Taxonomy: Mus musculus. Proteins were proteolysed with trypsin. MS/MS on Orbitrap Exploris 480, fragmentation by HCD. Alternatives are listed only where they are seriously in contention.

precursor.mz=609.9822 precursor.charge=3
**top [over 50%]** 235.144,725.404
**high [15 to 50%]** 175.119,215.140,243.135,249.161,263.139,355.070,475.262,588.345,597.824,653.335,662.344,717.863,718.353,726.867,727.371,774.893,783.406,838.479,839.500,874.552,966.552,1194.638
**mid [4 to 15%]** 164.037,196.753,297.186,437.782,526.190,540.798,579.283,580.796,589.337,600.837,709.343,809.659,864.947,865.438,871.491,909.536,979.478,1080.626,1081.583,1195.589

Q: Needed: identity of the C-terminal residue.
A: Arginine [R].

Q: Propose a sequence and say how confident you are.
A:
1) VYLEENNGALHISNVR | confident

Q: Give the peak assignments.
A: {"y1": 175.12, "LE-CO internal": 215.14, "a2": 235.14, "LE internal": 243.14, "b2": 263.14, "y4": 475.26, "y10(2+)": 540.80, "y5": 588.35, "y11(2+)": 597.82, "y12-H2O(2+)": 653.34, "y12(2+)": 662.34, "y13-H2O(2+)": 717.86, "y13-NH3(2+)": 718.35, "y6": 725.40, "y13(2+)": 726.87, "y13(2+) M+1": 727.37, "y14-NH3(2+)": 774.89, "y14(2+)": 783.41, "y7": 838.48, "y15(2+)": 864.95, "y8": 909.54, "y9": 966.55, "y11": 1194.64}

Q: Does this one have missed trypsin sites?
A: There are none.

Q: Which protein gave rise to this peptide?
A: CD48 antigen (Cd48, P18181), residues 84 to 99.